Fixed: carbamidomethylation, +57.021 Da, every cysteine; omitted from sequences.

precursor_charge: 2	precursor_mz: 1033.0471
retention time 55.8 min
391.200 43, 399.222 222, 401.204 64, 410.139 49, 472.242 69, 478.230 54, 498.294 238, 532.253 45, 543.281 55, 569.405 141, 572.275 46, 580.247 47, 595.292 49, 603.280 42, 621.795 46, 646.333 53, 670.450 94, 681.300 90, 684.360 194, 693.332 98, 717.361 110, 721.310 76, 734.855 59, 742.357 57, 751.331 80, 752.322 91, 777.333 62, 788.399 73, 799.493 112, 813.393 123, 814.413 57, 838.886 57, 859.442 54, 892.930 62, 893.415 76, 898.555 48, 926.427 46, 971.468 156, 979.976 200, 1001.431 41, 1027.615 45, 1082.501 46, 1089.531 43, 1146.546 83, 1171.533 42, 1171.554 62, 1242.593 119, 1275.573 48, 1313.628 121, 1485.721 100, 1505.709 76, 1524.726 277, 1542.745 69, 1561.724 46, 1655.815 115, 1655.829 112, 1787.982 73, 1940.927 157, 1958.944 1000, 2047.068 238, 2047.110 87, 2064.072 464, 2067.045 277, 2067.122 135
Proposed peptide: NYLSNEGFIEVETPVLIK - fairly high
PTMs: none
Elemental formula: C95H149N21O30
Theoretical neutral mass: 2064.0779 Da
Explained intensity: 10%
Bonds covered: 9 of 17
Protein: Aspartate--tRNA ligase (aspS, A0A3M7L5V3)
Protein positions: 153-170
Protein's organism: Chryseobacterium nematophagum
Order not fixed by the main ion series: N1-Y2, N5-E6, G7-I9, P14-K18
Fragment ions: 391.200 [b3], 478.230 [b4], 569.405 [y5], 670.450 [y6], 721.310 [b6], 799.493 [y7], 898.555 [y8], 1027.615 [y9], 1787.982 [y16]

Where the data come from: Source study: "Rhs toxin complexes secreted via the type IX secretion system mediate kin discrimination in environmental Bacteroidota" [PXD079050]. Biological source: Chryseobacterium nematophagum. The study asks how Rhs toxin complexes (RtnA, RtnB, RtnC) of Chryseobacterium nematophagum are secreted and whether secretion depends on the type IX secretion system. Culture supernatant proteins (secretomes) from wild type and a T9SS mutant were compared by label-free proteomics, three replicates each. The sample: material: culture supernatant (secreted proteins); time: overnight culture; extract: TCA precipitation. Digestion protease: trypsin. Tandem mass spectra were obtained on timsTOF HT.